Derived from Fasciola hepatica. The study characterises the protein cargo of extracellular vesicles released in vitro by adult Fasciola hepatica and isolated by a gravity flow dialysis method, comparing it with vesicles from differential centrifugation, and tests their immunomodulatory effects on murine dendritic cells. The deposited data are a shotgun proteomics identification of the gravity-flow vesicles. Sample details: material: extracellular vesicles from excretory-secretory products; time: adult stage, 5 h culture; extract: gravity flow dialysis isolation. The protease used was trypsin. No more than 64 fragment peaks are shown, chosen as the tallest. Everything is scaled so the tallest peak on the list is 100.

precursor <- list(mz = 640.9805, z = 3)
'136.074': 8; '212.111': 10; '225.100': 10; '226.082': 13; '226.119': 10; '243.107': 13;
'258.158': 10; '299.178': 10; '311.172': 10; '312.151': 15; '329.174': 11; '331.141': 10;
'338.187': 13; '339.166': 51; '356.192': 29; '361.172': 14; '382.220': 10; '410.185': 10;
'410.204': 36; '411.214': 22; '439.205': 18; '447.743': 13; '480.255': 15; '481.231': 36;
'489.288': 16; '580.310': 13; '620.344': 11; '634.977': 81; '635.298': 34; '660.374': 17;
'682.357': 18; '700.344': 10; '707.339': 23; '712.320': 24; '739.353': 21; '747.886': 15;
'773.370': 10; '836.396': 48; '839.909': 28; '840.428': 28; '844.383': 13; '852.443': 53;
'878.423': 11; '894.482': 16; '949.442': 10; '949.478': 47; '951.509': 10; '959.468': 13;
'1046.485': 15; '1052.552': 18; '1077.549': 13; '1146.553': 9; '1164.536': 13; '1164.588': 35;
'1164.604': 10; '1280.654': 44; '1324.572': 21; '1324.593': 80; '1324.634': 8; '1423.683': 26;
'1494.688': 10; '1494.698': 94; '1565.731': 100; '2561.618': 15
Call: QNLAAVC(+57.02)SQIESMKADR
Conf.: confident, 99%
Mods: carbamidomethylation on C7; Elemental formula: C77H133N25O28S2; Calculated monoisotopic mass: 1919.9193 Da; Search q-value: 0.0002; Protein: Programmed cell death 6-interacting protein (D915_006038, A0A4E0RX62); Location: 485-501; Protein's organism: Fasciola hepatica; Neutral mass: 1919.920 Da
Labelled peaks: {"y14": 1565.731, "y13": 1494.698, "p-H2O+++": 634.977, "y11": 1324.593, "b3-NH3": 339.166, "y7": 836.396, "y8": 949.478, "b4-NH3": 410.204, "b5-NH3": 481.231, "y10": 1164.588, "p-NH3+++": 635.298, "b3": 356.192, "y15++": 839.909, "y12": 1423.683, "y6": 707.339, "b7-H2O": 739.353, "b5-H2O": 480.255, "y9": 1077.549, "b6-NH3": 580.310, "b2-NH3": 226.082, "b2": 243.107, "b3-H2O": 338.187, "b8": 844.383, "b2-H2O": 225.100, "internal AVC(+57.02)": 331.141, "y7-NH3++": 410.185, "y10-H2O": 1146.553}